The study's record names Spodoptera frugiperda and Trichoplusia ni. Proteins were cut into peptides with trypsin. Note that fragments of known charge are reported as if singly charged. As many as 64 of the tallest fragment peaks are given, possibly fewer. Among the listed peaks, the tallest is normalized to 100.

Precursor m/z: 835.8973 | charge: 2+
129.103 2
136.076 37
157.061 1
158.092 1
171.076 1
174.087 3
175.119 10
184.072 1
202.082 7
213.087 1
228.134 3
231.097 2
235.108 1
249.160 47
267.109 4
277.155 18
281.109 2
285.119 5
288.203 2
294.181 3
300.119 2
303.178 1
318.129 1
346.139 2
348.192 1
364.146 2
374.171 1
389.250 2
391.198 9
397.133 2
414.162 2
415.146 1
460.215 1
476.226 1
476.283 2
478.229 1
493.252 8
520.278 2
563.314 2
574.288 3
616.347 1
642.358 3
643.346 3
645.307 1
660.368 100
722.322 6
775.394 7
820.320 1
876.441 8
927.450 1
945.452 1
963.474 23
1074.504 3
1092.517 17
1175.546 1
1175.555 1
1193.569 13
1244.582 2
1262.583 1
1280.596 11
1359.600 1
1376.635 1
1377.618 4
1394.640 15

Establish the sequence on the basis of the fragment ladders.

Precursor (2+) at m/z 835.8973: neutral mass 1669.780 Da.

y ions, from the C-terminus, starting at water plus a proton (19.018):
y1 175.119: +156.101 = R
y2 288.203: +113.084 = L/I
y3 389.250: +101.047 = T
y4 476.283: +87.033 = S
y5 563.314: +87.031 = S
y6 660.368: +97.054 = P
y7 775.394: +115.026 = D
y8 876.441: +101.047 = T
y9 963.474: +87.033 = S
y10 1092.517: +129.043 = E
y11 1193.569: +101.052 = T
y12 1280.596: +87.027 = S
y13 1394.640: +114.044 = N
From the end of the y ladder to the whole peptide (MH+): 276.15 = perhaps L/I + Y (order unknown)

b-ion series, N-terminus onward, starting at 1.007 (a proton):
b2 277.155: +276.148 = perhaps L/I + Y (order unknown)
b3 391.198: +114.043 = N
b4 478.229: +87.031 = S

Combined: [gap 276.148]NSTESTDPSSTLR. These steps give only the mass of each gap. L is written for L/I.

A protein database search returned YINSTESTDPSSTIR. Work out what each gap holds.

276.148 Da is YI, whose residues add up to 276.147.
The whole peptide comes to 1669.780 Da, against 1669.780 measured.

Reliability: firm, 99%
Fragment ions: 136.076 is imm(Y), 158.092 is y1-NH3, 174.087 is internal NS-CO, 175.119 is y1, 184.072 is internal NS-H2O, 202.082 is internal NS, 213.087 is internal DP, 228.134 is internal IN, 231.097 is internal TE, 249.160 is a2, 277.155 is b2, 288.203 is y2, 300.119 is internal DPS, 318.129 is internal STE, 374.171 is b3-NH3, 389.250 is y3, 391.198 is b3, 460.215 is b4-H2O, 476.283 is y4, 478.229 is b4, 563.314 is y5, 642.358 is y6-H2O, 643.346 is y6-NH3, 660.368 is y6, 775.394 is y7, 876.441 is y8, 963.474 is y9, 1074.504 is y10-H2O, 1092.517 is y10, 1175.555 is y11-H2O, 1193.569 is y11, 1262.583 is y12-H2O, 1280.596 is y12, 1376.635 is y13-H2O, 1377.618 is y13-NH3, 1394.640 is y13